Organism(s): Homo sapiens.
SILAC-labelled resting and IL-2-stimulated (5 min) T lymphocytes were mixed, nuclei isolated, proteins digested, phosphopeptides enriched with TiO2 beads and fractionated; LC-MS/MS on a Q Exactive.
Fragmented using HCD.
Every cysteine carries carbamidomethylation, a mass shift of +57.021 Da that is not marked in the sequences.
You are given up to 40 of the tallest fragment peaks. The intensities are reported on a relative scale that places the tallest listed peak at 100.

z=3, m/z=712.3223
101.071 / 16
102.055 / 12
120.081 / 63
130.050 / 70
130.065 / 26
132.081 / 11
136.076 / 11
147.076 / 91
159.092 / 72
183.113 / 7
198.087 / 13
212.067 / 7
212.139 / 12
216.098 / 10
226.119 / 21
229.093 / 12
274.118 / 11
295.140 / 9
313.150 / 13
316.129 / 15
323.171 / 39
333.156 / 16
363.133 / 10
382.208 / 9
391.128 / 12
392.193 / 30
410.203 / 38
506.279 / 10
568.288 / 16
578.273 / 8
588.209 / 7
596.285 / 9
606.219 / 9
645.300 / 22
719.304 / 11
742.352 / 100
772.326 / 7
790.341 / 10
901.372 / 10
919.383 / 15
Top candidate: GSAM[Oxidation]QDLAEVNNFPPQSWQ (prob. 0.99)
Cleavages seen: 10 of 18 | Stretches of unproven order: G1-A3, Q5-D6, V10-F13, P15-S17
Peak labels: 742.352 y6 | 147.076 y1 | 159.092 W immonium | 130.050 y1-17 | 120.081 F immonium | 323.171 int PPQ | 410.203 int PPQS | 645.300 y5 | 226.119 int PQ | 333.156 y2 | 101.071 Q immonium | 919.383 b9 | 316.129 y2-17 | 313.150 int PQS | 198.087 b3-18 | 391.128 int M[Oxidation]QD | 102.055 E immonium | 229.093 int NN | 274.118 int SW | 719.304 b7 | 790.341 b8 | 363.133 b4 | 216.098 b3 | 901.372 b9-18 | 596.285 int PPQSW | 606.219 b6 | 295.140 int PQS-18 | 588.209 b6-18 | 772.326 b8-18